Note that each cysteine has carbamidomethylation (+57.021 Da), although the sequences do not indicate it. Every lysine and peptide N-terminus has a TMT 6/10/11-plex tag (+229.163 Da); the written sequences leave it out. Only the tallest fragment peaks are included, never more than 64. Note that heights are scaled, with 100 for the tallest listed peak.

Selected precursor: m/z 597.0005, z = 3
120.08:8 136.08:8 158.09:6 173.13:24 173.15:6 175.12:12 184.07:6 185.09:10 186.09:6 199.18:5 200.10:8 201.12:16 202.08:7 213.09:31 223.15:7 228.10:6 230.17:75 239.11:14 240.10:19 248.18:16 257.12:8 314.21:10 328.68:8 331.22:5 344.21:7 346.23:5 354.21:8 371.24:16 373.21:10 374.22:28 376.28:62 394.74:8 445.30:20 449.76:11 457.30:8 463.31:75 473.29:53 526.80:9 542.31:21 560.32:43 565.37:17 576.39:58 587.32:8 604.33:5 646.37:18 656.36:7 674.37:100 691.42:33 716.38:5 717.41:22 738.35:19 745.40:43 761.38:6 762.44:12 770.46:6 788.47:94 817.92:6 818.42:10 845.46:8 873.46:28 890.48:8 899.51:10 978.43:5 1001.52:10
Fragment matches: 376.28 [y1], 463.31 [y2], 576.39 [y3], 691.42 [y4], 788.47 [y5], 394.74 [y5++], 374.22 [b2], 473.29 [b3], 560.32 [b4], 674.37 [b5], 745.40 [b6], 873.46 [b7], 1001.52 [b8], 223.15 [y2-H2O++], 770.46 [y5-H2O], 899.51 [y6-NH3], 449.76 [y6-H2O++], 542.31 [b4-H2O], 656.36 [b5-H2O], 346.23 [a2], 445.30 [a3], 646.37 [a5], 717.41 [a6], 845.46 [a7], 158.09 [internal NA-CO], 173.13 [internal LS-CO], 184.07 [internal SN-H2O], 185.09 [internal PD-CO], 186.09 [internal NA], 200.10 [internal AQ], 201.12 [internal LS], 202.08 [internal SN], 213.09 [internal PD], 257.12 [internal QQ], 230.17 [whole tag]
Ranked matches:
1. GSVSNAQQPDLSK (99%)
Chemical formula: C70[13C]8H131N19[15N]2O26; Calculated mass: 1787.9783 Da; Precursor error: +0.8 ppm; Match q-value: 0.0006; Protein match: Glucocorticoid receptor (NR3C1, P04150); Measured neutral mass: 1787.980 Da; Order taken from the database: G1-S2

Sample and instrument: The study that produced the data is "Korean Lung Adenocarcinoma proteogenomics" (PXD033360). Taxonomy: Homo sapiens. Sample details: material: lung tissue; clinical group: never-smoker lung adenocarcinoma without EGFR or ALK alteration; extract: tryptic peptides, high-pH reversed-phase fraction, global proteome; fraction: 11. The peptides result from digestion with trypsin. Note that the data were acquired on Q Exactive with HCD fragmentation.